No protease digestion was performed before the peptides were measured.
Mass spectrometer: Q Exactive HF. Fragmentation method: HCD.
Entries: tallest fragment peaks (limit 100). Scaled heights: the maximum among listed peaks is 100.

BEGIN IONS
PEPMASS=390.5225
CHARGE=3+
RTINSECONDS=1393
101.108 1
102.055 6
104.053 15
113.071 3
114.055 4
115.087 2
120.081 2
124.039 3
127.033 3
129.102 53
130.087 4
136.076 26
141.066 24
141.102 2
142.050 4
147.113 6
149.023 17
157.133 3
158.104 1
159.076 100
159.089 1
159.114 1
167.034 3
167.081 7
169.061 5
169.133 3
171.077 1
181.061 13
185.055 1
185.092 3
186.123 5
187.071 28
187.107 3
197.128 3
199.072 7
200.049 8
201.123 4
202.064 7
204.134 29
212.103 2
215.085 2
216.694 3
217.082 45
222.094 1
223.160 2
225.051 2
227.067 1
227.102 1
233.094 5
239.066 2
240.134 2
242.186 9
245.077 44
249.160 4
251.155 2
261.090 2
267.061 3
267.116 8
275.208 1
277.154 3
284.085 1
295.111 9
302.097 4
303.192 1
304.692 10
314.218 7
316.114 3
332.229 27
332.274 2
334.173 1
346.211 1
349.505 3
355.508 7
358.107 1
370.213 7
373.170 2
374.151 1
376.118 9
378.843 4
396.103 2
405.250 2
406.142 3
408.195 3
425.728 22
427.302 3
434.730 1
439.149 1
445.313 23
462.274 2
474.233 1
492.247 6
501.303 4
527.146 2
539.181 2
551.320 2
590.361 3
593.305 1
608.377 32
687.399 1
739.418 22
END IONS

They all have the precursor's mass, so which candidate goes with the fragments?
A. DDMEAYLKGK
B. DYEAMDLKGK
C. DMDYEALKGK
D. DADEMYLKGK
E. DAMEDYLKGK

Answer: D
Number of matched b and y ions: 7 for A, 5 for B, 5 for C, 13 for D and 9 for E.

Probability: 99%
Ions assigned: {"immonium K": 101.108, "immonium E": 102.055, "immonium M": 104.053, "y1-H2O": 129.102, "y1-NH3": 130.087, "immonium Y": 136.076, "y1": 147.113, "y3-NH3 2+": 158.104, "a2": 159.076, "b2-H2O": 169.061, "y2-H2O": 186.123, "b2": 187.071, "y2-NH3": 187.107, "y2": 204.134, "DE-CO internal": 217.082, "y4 2+": 223.160, "DE-H2O internal": 227.067, "EM-CO internal": 233.094, "LK internal": 242.186, "DE internal": 245.077, "YL-CO internal": 249.160, "EM internal": 261.090, "MY-CO internal": 267.116, "YL internal": 277.154, "b3-H2O": 284.085, "MY internal": 295.111, "b3": 302.097, "y5 2+": 304.692, "y3-H2O": 314.218, "ADE internal": 316.114, "y3": 332.229, "DEM-H2O internal": 358.107, "y6 2+": 370.213, "DEM internal": 376.118, "YLK internal": 405.250, "MYL internal": 408.195, "y7-H2O 2+": 425.728, "y4-H2O": 427.302, "y7 2+": 434.730, "y4": 445.313, "YLKG internal": 462.274, "y8 2+": 492.247, "DEMY internal": 539.181, "y5": 608.377, "y6": 739.418}